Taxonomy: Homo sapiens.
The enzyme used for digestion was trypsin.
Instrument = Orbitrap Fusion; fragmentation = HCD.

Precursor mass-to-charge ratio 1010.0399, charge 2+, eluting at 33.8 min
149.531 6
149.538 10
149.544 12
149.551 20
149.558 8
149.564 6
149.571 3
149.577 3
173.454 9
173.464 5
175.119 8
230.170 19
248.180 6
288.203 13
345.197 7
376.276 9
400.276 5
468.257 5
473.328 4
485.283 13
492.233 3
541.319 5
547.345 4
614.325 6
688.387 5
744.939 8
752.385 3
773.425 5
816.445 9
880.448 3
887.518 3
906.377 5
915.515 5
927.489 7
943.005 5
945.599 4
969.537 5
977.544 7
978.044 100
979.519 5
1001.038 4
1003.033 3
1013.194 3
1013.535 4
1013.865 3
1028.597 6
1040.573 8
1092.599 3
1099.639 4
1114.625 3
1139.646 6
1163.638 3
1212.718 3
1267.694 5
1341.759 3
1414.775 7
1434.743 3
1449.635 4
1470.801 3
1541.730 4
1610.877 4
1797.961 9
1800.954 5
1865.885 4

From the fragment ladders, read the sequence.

The precursor appears at m/z 1010.0399 with charge 2+; its neutral mass is 2018.065 Da.

We read the y series from the C-terminus, starting from water plus a proton (19.018):
y1 175.119: +156.101 = R
y? 485.283: +310.164 = an unresolved gap
y? 614.325: +129.042 = E
y? 927.489: +313.164 = an unresolved gap
y? 1040.573: +113.084 = L/I
y? 1139.646: +99.073 = V
y? 1267.694: +128.048 = Q
y? 1414.775: +147.081 = F
Intact peptide (MH+) less the final y ion: 604.30 = an unresolved gap

For the b series, read from the N-terminus and start from a proton (1.007):
b1 345.197: +344.190 = D with the terminal +229.16
b2 492.233: +147.036 = M(+15.99)
b4 752.385: +260.152 = a gap that may be F + L/I (this step gives no order)
b5 880.448: +128.063 = Q
b6 979.519: +99.071 = V
b7 1092.599: +113.080 = L/I
b8 1163.638: +71.039 = A

Across the two ladders, b 492.233 to the complement of y 1414.775: 113.07 = L/I
Across the two ladders, b 1163.638 to the complement of y 614.325: 242.12 = a gap that may be E + L/I, or N + Q (this step gives no order)

So far the sequence reads [+229.1629]-DM[+15.9949]LFQVLA<gap 242.12>E<gap 310.164>R, with masses in place of the unread parts. L = Leu or Ile.

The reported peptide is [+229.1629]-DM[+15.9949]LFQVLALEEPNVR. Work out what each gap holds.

- LE: calculated 242.127, observed 242.12
- PNV: calculated 310.164, observed 310.164
The whole peptide comes to 2018.071 Da, against 2018.065 measured.

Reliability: confident
Fragment annotation: {"175.119": "y1", "230.170": "tag ion", "345.197": "b1", "468.257": "y4-NH3", "485.283": "y4", "492.233": "b2", "541.319": "b3-CH4SO", "614.325": "y5", "688.387": "b4-CH4SO", "752.385": "b4", "816.445": "b5-CH4SO", "880.448": "b5", "915.515": "b6-CH4SO", "927.489": "y8", "978.044": "precursor-CH4SO^2+", "979.519": "b6", "1001.038": "precursor-H2O^2+", "1028.597": "b7-CH4SO", "1040.573": "y9", "1092.599": "b7", "1099.639": "b8-CH4SO", "1139.646": "y10", "1163.638": "b8", "1212.718": "b9-CH4SO", "1267.694": "y11", "1341.759": "b10-CH4SO", "1414.775": "y12", "1470.801": "b11-CH4SO"}